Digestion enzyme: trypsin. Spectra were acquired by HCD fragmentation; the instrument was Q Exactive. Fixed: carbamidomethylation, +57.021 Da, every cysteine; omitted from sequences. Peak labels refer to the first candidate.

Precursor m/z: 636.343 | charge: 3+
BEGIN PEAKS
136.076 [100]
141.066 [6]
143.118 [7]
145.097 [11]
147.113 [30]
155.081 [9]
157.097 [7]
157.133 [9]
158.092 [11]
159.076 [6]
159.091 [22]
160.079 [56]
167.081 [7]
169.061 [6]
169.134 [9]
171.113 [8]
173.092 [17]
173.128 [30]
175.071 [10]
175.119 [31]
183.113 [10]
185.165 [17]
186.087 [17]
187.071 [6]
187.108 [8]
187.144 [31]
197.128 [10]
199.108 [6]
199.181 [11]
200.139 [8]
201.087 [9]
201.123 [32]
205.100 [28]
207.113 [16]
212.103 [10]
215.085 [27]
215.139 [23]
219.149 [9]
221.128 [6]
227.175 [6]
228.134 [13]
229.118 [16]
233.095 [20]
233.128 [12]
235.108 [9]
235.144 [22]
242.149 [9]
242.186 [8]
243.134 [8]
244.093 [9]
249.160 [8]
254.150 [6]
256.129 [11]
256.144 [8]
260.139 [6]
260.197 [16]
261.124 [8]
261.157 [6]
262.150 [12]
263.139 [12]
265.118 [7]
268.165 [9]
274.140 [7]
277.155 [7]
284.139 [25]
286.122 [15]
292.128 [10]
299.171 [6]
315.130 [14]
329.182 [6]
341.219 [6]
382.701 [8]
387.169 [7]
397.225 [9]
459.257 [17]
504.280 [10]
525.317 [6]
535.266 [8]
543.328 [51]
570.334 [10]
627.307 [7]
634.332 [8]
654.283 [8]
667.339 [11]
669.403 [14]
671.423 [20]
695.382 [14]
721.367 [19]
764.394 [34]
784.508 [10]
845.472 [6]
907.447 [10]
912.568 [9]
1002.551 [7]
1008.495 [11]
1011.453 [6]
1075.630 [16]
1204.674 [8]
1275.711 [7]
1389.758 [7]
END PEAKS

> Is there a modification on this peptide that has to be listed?
No modification to report.

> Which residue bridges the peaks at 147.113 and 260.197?
The gap comes to 113.084. The residue that fits is leucine or isoleucine (L/I), residue mass 113.084.

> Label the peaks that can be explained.
imm Y 136.076, y4 543.328, y1 147.113, a2 205.100, b2-18 215.085, imm W 159.091, y5 671.423, b2 233.095, y8 1075.630, y2 260.197, b3-18 286.122, internal NAE 315.130, y11(2+) 695.382, internal TAT-18 256.129, y6 784.508, internal PWL 397.225, y7 912.568, y2-18 242.186, y9 1204.674, internal TAT 274.140, b4-18 387.169, y11 1389.758, y10 1275.711, internal TIN 329.182, y4-18 525.317, internal INA 299.171

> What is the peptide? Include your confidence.
MTATINAEYQIKPWLK 99%
Further peaks fit a co-eluting peptide: DSSLNHPPYMPYLESR (3+), giving y1 175.119, y2 262.150, y4 504.280, b6 654.283, y5 667.339, y6 764.394, b9 1011.453